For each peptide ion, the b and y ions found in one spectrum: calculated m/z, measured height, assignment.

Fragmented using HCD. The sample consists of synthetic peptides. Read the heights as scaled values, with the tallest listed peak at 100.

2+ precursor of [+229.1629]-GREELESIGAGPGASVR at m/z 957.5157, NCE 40
#1 175.119  100 "y1"
#2 274.187  12 "y2"
#3 287.192  13 "b1"
#4 361.219  10 "y3"
#5 432.257  6 "y4"
#6 443.293  19 "b2"
#7 489.278  3 "y5"
#8 572.335  18 "b3"
#9 586.331  22 "y6"
#10 600.825  30 "b9 2+"
#11 636.343  22 "b10 2+"
#12 643.352  20 "y7"
#13 664.854  40 "b11 2+"
#14 701.378  27 "b4"
#15 713.380  8 "b12 2+"
#16 714.389  13 "y8"
#17 741.891  45 "b13 2+"
#18 771.411  33 "y9"
#19 777.410  15 "b14 2+"
#20 814.462  11 "b5"
#21 820.926  9 "b15 2+"
#22 870.460  13 "b16 2+"
#23 884.495  17 "y10"
#24 943.505  27 "b6"
#25 971.527  55 "y11"
#26 1030.537  14 "b7"
#27 1100.569  23 "y12"
#28 1143.621  10 "b8"
#29 1200.642  18 "b9"
#30 1213.654  41 "y13"
#31 1271.679  17 "b10"
#32 1328.701  30 "b11"
#33 1342.696  22 "y14"
#34 1471.739  20 "y15"
#35 1482.775  4 "b13"

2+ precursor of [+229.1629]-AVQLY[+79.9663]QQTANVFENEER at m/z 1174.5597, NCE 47
#1 175.119  33 "y1"
#2 301.207  100 "b1"
#3 304.162  22 "y2"
#4 400.276  56 "b2"
#5 433.204  4 "y3"
#6 528.334  55 "b3"
#7 547.247  12 "y4"
#8 641.418  24 "b4"
#9 676.290  3 "y5"
#10 823.358  3 "y6"
#11 884.448  7 "b5"
#12 922.427  2 "y7"
#13 1012.507  2 "b6"
#14 1036.469  2 "y8"
#15 1107.506  2 "y9"
#16 1208.554  1 "y10"

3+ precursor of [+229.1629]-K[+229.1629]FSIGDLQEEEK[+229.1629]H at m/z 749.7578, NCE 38
#1 156.077  69 "y1"
#2 257.171  2 "y2 2+"
#3 294.218  6 "b1 2+"
#4 367.752  7 "b2 2+"
#5 386.214  3 "y4 2+"
#6 411.268  25 "b3 2+"
#7 450.735  2 "y5 2+"
#8 467.810  5 "b4 2+"
#9 496.321  4 "b5 2+"
#10 513.335  17 "y2"
#11 553.834  100 "b6 2+"
#12 587.428  13 "b1"
#13 610.376  11 "b7 2+"
#14 642.377  9 "y3"
#15 674.405  14 "b8 2+"
#16 734.497  4 "b2"
#17 738.927  7 "b9 2+"
#18 771.420  9 "y4"
#19 803.448  6 "b10 2+"
#20 821.529  6 "b3"
#21 867.969  3 "b11 2+"
#22 900.462  10 "y5"
#23 934.613  3 "b4"
#24 991.634  2 "b5"
#25 1028.521  3 "y6"
#26 1106.661  16 "b6"
#27 1141.605  4 "y7"
#28 1219.745  3 "b7"
#29 1313.653  4 "y9"

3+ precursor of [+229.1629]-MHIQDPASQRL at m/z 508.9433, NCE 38
#1 132.102  1 "y1"
#2 249.638  15 "b2 2+"
#3 288.203  2 "y2"
#4 306.180  4 "b3 2+"
#5 336.195  9 "y6 2+"
#6 361.211  37 "b1"
#7 370.210  9 "b4 2+"
#8 416.262  3 "y3"
#9 427.723  18 "b5 2+"
#10 498.270  100 "b2"
#11 503.294  14 "y4"
#12 574.331  15 "y5"
#13 611.354  14 "b3"
#14 671.383  61 "y6"
#15 739.412  2 "b4"
#16 786.410  5 "y7"
#17 854.439  3 "b5"
#18 914.469  3 "y8"

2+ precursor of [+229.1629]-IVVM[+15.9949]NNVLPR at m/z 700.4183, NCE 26
#1 272.172  35 "y2"
#2 343.254  100 "b1"
#3 385.256  9 "y3"
#4 442.323  60 "b2"
#5 484.324  7 "y4"
#6 541.391  33 "b3"
#7 598.367  7 "y5"
#8 688.427  6 "b4"
#9 712.410  13 "y6"
#10 802.469  7 "b5"
#11 859.445  19 "y7"
#12 916.512  11 "b6"
#13 958.514  23 "y8"
#14 1015.581  20 "b7"
#15 1057.582  56 "y9"
#16 1128.665  34 "b8"

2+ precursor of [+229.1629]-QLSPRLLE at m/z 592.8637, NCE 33
#1 261.145  26 "y2"
#2 358.229  56 "b1"
#3 406.253  91 "b5 2+"
#4 462.795  39 "b6 2+"
#5 471.313  31 "b2"
#6 519.337  100 "b7 2+"
#7 558.345  65 "b3"
#8 627.382  24 "y5"
#9 714.414  22 "y6"
#10 827.499  62 "y7"

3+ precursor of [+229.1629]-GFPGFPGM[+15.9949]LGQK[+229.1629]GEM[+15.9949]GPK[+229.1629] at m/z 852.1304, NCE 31
#1 287.192  29 "b1"
#2 434.260  100 "b2"
#3 473.328  14 "y2"
#4 530.350  29 "y3"
#5 735.403  57 "b5"
#6 846.471  57 "b12 2+"
#7 910.494  29 "y13 2+"
#8 1061.065  29 "y16 2+"

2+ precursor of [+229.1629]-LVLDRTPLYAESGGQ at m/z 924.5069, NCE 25
#1 147.076  29 "y1"
#2 204.098  16 "y2"
#3 261.119  17 "y3"
#4 343.254  61 "b1"
#5 348.151  47 "y4"
#6 442.323  39 "b2"
#7 477.194  21 "y5"
#8 548.231  31 "y6"
#9 555.407  18 "b3"
#10 569.363  13 "b8 2+"
#11 650.895  26 "b9 2+"
#12 670.434  100 "b4"
#13 686.414  23 "b10 2+"
#14 711.294  21 "y7"
#15 750.935  88 "b11 2+"
#16 794.451  53 "b12 2+"
#17 822.962  50 "b13 2+"
#18 826.535  13 "b5"
#19 851.472  69 "b14 2+"
#20 921.431  29 "y9"
#21 927.582  27 "b6"
#22 1022.479  5 "y10"
#23 1137.719  19 "b8"
#24 1178.580  42 "y11"
#25 1293.607  9 "y12"
#26 1300.783  19 "b9"
#27 1371.820  13 "b10"
#28 1406.691  14 "y13"
#29 1505.759  18 "y14"

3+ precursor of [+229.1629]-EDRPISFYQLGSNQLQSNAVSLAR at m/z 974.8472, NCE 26
#1 446.272  50 "y4"
#2 683.354  50 "b9 2+"
#3 739.896  50 "b10 2+"
#4 817.453  50 "y8"
#5 932.973  100 "b14 2+"
#6 945.511  100 "y9"
#7 989.515  50 "b15 2+"
#8 1058.595  50 "y10"

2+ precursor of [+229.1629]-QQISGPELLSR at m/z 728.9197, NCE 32
#1 175.119  50 "y1"
#2 358.229  88 "b1"
#3 486.287  75 "b2"
#4 488.319  50 "y4"
#5 599.371  62 "b3"
#6 686.403  50 "b4"
#7 714.414  25 "y6"
#8 743.425  50 "b5"
#9 771.436  38 "y7"
#10 858.468  75 "y8"
#11 969.520  100 "b7"
#12 971.552  50 "y9"
#13 1082.604  62 "b8"
#14 1099.611  88 "y10"
#15 1195.688  25 "b9"
#16 1282.720  25 "b10"

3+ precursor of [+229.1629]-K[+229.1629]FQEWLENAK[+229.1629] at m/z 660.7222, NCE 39
#1 294.218  17 "b1 2+"
#2 367.752  17 "b2 2+"
#3 376.276  48 "y1"
#4 431.781  53 "b3 2+"
#5 447.313  32 "y2"
#6 496.302  100 "b4 2+"
#7 561.356  39 "y3"
#8 587.428  23 "b1"
#9 589.342  41 "b5 2+"
#10 645.884  15 "b6 2+"
#11 690.398  44 "y4"
#12 710.405  14 "b7 2+"
#13 734.497  9 "b2"
#14 767.427  5 "b8 2+"
#15 802.945  2 "b9 2+"
#16 803.482  26 "y5"
#17 862.555  14 "b3"
#18 989.562  13 "y6"
#19 991.598  30 "b4"
#20 1118.604  5 "y7"
#21 1177.677  9 "b5"
#22 1246.663  2 "y8"
#23 1290.761  3 "b6"
#24 1393.731  3 "y9"
#25 1419.804  3 "b7"

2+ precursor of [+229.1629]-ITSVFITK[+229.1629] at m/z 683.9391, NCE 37
#1 343.254  100 "b1"
#2 376.276  72 "y1"
#3 444.302  36 "b2"
#4 477.323  72 "y2"
#5 531.334  52 "b3"
#6 590.407  38 "y3"
#7 630.402  49 "b4"
#8 737.476  42 "y4"
#9 777.471  36 "b5"
#10 836.544  8 "y5"
#11 890.555  13 "b6"
#12 923.576  12 "y6"
#13 991.603  4 "b7"
#14 1024.624  20 "y7"

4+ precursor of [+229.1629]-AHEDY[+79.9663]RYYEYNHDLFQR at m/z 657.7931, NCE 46
#1 175.119  100 "y1"
#2 219.637  12 "b2 2+"
#3 284.158  5 "b3 2+"
#4 301.207  68 "b1"
#5 303.178  23 "y2"
#6 341.672  23 "b4 2+"
#7 361.160  3 "b6 3+"
#8 408.212  9 "y6 2+"
#9 438.266  39 "b2"
#10 450.246  44 "y3"
#11 463.186  11 "b5 2+"
#12 541.237  15 "b6 2+"
#13 563.330  89 "y4"
#14 567.309  14 "b3"
#15 622.769  3 "b7 2+"
#16 678.357  59 "y5"
#17 682.336  46 "b4"
#18 704.300  7 "b8 2+"
#19 768.822  9 "b9 2+"
#20 815.416  11 "y6"
#21 850.353  2 "b10 2+"
#22 907.375  4 "b11 2+"
#23 925.365  3 "b5"